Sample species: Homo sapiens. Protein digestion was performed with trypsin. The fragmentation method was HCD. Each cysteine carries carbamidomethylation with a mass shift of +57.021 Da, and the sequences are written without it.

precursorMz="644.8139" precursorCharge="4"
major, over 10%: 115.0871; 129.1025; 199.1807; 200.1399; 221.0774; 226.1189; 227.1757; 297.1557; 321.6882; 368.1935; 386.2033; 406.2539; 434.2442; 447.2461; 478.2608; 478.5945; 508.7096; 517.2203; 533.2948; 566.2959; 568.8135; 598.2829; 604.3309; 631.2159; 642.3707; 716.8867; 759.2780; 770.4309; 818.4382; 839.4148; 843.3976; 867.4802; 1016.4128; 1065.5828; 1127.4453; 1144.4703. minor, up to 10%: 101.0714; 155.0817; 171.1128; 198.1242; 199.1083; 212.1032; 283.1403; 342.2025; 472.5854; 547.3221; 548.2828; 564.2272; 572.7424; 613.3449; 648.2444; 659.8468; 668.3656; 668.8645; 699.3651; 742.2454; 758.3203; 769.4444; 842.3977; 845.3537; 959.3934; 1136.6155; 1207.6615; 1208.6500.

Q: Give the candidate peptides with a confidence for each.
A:
  AKADPDCSNGQPQAAPTPGAPQNRK 99%

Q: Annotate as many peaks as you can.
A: 101.0714 -> imm(Q), 129.1025 -> y(1)-H2O, 155.0817 -> int. PG, 171.1128 -> int. PT-CO, 198.1242 -> int. QP-CO, 199.1083 -> int. PT, 200.1399 -> b(2), 226.1189 -> int. QP, 283.1403 -> int. GQP, 297.1557 -> int. PQA, 321.6882 -> y(5)++, 368.1935 -> b(4)-H2O, 386.2033 -> b(4), 434.2442 -> y(8)++, 478.2608 -> y(14)+++, 478.5945 -> y(14)+++ M+1, 508.7096 -> b(10)++, 533.2948 -> y(10)++, 564.2272 -> b(11)-NH3++, 566.2959 -> int. PQAAPT, 568.8135 -> y(11)++, 572.7424 -> b(11)++, 598.2829 -> b(6), 604.3309 -> y(12)++, 631.2159 -> int. PDCSNG, 642.3707 -> y(5), 659.8468 -> y(13)-NH3++, 668.3656 -> y(13)++, 668.8645 -> y(13)++ M+1, 716.8867 -> y(14)++, 758.3203 -> b(7), 770.4309 -> y(7), 845.3537 -> b(8), 867.4802 -> y(8), 959.3934 -> b(9), 1016.4128 -> b(10), 1065.5828 -> y(10), 1127.4453 -> b(11)-NH3, 1136.6155 -> y(11), 1144.4703 -> b(11), 1207.6615 -> y(12)

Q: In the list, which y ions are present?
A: y5, y7, y8, y10, y11, y12, y13 and y14.

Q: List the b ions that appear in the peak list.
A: b2, b4, b6, b7, b8, b9, b10 and b11.

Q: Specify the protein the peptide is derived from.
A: Splicing factor YJU2 (YJU2, Q9BW85), residues 269 to 293.

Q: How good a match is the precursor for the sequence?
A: Taking 644.8122 as the calculated m/z, the error equals +2.6 ppm.